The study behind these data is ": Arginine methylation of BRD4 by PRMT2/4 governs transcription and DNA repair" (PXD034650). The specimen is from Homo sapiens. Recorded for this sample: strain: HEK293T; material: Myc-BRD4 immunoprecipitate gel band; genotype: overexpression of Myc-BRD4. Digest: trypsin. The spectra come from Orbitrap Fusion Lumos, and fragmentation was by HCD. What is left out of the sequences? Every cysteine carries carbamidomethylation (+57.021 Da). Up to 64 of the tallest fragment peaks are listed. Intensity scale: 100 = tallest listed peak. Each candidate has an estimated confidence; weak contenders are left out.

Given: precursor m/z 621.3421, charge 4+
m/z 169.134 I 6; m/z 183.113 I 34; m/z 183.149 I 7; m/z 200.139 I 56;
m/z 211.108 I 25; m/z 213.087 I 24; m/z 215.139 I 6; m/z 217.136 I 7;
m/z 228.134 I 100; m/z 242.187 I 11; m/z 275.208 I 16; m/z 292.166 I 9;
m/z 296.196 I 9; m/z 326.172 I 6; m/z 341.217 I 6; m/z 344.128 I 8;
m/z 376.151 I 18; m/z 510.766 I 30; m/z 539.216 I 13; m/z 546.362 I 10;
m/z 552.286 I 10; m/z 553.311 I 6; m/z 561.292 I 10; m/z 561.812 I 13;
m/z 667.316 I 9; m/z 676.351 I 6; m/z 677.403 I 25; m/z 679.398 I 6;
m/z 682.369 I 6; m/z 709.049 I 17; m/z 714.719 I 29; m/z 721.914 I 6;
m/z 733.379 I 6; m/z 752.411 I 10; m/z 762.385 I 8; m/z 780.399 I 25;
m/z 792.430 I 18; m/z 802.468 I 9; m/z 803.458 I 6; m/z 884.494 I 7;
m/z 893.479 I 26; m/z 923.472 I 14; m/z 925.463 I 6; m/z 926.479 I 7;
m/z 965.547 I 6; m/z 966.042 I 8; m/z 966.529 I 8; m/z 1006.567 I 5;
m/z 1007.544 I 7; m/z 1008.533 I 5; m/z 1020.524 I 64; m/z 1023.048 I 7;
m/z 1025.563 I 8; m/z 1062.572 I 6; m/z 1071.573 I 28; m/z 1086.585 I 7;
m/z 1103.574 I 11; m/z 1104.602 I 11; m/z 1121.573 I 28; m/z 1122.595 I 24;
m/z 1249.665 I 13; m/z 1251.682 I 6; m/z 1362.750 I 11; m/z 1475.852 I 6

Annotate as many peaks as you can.
a2 at 200.14, b2-NH3 at 211.11, internal PD at 213.09, internal TI at 215.14, b2 at 228.13, internal KI at 242.19, y2 at 275.21, internal YK at 292.17, internal LPD at 326.17, b3 at 341.22, internal PMD at 344.13, internal PDY at 376.15, y9++ at 510.77, internal PDYY at 539.22, y5 at 546.36, y10++ at 561.29, y6 at 677.40, y17+++ at 682.37, y18+++ at 714.72, y19+++ at 752.41, internal PDYYKI at 780.40, y7 at 792.43, y14++ at 802.47, y8 at 923.47, y9 at 1020.52, y17++ at 1023.05, y18-H2O++ at 1062.57, y18++ at 1071.57, b9-NH3 at 1103.57, y10 at 1121.57, y11 at 1249.67, y12 at 1362.75, y13 at 1475.85

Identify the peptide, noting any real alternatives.
LNLPDYYKIIKTPMDMGTIKK
Match confidence: 99%

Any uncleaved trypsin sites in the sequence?
Missed cleavages: 3; C-terminal to K8, K11 and K20.

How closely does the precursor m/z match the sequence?
Calculation gives m/z 621.3417, hence an error of +0.7 ppm.

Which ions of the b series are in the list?
b2 and b3.